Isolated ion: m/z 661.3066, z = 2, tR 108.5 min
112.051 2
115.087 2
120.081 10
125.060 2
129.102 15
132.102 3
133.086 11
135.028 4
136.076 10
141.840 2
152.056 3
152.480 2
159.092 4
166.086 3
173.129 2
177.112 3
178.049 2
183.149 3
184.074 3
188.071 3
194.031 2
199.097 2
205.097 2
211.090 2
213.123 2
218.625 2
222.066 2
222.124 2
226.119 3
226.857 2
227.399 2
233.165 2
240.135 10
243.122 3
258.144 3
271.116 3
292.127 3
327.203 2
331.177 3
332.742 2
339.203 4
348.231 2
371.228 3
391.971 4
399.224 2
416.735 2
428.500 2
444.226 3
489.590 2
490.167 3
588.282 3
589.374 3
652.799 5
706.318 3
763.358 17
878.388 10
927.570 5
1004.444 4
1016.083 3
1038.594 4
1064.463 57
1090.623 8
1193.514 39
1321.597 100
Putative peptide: KEWDFYRMF - firm
PTMs: none; Calculated mass: 1320.5961 Da; Cleavages seen: 6 of 8; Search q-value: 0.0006
Peak labels:
* 120.081 = imm F
* 136.076 = imm Y
* 159.092 = imm W
* 166.086 = y1
* 240.135 = b2-H2O
* 258.144 = b2
* 444.226 = b3
* 652.799 = precursor-NH3(2+)
* 706.318 = b5
* 763.358 = y5
* 878.388 = y6
* 1064.463 = y7
* 1193.514 = y8
* 1321.597 = precursor

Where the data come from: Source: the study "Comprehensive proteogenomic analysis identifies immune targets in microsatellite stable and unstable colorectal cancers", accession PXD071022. Sample origin: Homo sapiens. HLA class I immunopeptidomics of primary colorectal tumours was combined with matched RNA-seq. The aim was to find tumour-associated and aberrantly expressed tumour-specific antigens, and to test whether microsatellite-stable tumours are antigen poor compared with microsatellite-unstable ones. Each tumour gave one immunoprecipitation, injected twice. Recorded for this sample: material: primary tumor tissue (colon); clinical group: colorectal adenocarcinoma; extract: HLA class I peptides (W6/32 immunoprecipitation). Protease treatment was omitted before the peptides were measured. These spectra were measured on Orbitrap Ascend.